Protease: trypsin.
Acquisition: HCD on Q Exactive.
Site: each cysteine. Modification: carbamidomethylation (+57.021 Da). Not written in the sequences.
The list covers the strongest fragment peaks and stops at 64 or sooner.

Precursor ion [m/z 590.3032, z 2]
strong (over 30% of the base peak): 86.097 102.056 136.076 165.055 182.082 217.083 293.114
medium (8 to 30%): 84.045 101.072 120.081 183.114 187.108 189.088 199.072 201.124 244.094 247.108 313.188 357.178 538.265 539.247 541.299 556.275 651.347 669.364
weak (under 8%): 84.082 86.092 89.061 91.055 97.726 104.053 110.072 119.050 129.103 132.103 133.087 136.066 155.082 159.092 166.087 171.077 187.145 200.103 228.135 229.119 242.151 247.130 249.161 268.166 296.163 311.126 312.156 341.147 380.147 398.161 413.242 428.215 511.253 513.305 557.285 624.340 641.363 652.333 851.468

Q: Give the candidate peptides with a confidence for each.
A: QALQDLLSEY
Probability: 99%
Other contenders: none

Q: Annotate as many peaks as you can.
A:
182.082,y1 +Y
311.126,y2 +E
398.161,y3 +S
200.103,b2 +QA
313.188,b3 +L
556.275,b5 +QD
669.364,b6 +L
293.114,y2-H2O
380.147,y3-H2O
296.163,b3-NH3
538.265,b5-H2O
539.247,b5-NH3
651.347,b6-H2O
652.333,b6-NH3
851.468,b8-H2O
101.072,a1
641.363,a6
183.114,LS-H2O internal
189.088,SE-CO internal
199.072,SE-H2O internal
201.124,LS internal
217.083,SE internal
229.119,DL internal
242.151,LQ internal
244.094,QD internal
357.178,LQD internal
428.215,ALQD internal
84.045,immonium E-H2O
86.097,immonium L/I
102.056,immonium E
136.076,immonium Y

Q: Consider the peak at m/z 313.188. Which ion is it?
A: At m/z 313.188 the ion is b3, which denotes the first 3 residues (QAL), charge 1+.